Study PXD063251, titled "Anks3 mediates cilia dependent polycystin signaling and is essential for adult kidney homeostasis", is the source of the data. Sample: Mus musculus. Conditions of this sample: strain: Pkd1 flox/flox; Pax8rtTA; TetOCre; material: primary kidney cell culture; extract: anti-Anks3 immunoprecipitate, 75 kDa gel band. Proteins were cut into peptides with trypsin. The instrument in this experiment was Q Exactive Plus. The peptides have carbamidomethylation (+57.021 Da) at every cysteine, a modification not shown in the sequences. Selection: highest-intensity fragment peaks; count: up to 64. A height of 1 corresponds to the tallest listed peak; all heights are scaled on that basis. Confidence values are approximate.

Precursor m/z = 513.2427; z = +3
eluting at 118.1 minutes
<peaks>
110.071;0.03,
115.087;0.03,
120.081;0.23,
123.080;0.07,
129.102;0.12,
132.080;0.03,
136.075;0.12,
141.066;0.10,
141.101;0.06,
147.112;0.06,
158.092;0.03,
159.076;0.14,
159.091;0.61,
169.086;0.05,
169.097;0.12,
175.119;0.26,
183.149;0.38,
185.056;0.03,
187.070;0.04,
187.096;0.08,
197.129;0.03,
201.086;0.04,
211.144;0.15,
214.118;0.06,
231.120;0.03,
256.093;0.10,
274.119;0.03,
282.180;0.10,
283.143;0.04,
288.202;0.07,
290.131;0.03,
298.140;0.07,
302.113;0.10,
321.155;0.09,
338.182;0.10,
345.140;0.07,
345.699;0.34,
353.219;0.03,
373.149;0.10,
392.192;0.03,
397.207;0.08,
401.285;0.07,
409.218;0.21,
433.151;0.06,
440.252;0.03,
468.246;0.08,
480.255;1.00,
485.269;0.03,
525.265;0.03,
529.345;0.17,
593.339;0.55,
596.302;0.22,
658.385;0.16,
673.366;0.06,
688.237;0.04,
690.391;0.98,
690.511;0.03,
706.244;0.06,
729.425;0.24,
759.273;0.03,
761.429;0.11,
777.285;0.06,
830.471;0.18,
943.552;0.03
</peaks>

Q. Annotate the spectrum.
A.
| m/z | ion |
|---|---|
| 175.119 | y1 +R |
| 338.182 | y2 +Y |
| 409.218 | y3 +A |
| 480.255 | y4 +A |
| 593.339 | y5 +L |
| 690.391 | y6 +P |
| 345.699 | y6^2+ |
| 761.429 | y7 +A |
| 187.070 | b2 +AD |
| 373.149 | b3 +W |
| 706.244 | b6 +MDS |
| 777.285 | b7 +A |
| 158.092 | y1-NH3 |
| 321.155 | y2-NH3 |
| 392.192 | y3-NH3 |
| 673.366 | y6-NH3 |
| 688.237 | b6-H2O |
| 759.273 | b7-H2O |
| 159.076 | a2 |
| 183.149 | int PL-CO |
| 211.144 | int PL |
| 274.119 | int DW-CO |
| 282.180 | int APL |
| 302.113 | int DW |
| 345.140 | int DSAA |
| 353.219 | int AAPL |
| 433.151 | int DWM |
| 136.075 | Y immonium |
| 159.091 | W immonium |

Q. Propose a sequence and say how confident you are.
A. ADWMDSAAPLAAYR (confidence 0.99)
Probable second peptide in the scan: APAEVQITAEQLLR/3 at m/z 513.62, with b2 169.097, y2 288.202, y3 401.285, b5 468.246, y4 529.345, b6 596.302, y5 658.385, y6 729.425, y7 830.471, y8 943.552